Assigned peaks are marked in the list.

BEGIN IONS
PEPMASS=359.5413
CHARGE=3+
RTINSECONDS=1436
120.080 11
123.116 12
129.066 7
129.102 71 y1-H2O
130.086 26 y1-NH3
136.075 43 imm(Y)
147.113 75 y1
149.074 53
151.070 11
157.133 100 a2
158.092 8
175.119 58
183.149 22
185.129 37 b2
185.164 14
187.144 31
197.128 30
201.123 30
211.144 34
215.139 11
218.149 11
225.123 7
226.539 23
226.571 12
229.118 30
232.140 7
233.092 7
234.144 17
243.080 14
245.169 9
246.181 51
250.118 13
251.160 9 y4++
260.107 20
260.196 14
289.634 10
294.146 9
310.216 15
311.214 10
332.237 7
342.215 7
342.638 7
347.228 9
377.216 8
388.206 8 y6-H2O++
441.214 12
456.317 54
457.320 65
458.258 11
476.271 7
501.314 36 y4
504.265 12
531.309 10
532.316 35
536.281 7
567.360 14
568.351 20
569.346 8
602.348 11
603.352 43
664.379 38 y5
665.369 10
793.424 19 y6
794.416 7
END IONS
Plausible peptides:
#1 AIVEYPTRK [99%]
PTMs: none
Theoretical neutral mass: 1075.6026 Da
Matched intensity: 32%
Cleavages seen: 5 of 8
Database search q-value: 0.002
Peptide ends: one end was not made by the enzyme
Order not fixed by the main ion series: A1-I2, P6-R8

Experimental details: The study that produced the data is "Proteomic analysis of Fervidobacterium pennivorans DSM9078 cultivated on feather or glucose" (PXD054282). Taxonomy: Fervidobacterium pennivorans DSM 9078. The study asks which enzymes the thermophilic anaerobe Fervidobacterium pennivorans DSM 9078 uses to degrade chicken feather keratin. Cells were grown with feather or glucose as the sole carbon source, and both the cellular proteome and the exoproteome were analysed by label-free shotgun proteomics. Recorded for this sample: strain: DSM 9078; genome: CP003260. Peptides were produced with trypsin as the protease. Measured on Orbitrap Exploris 480.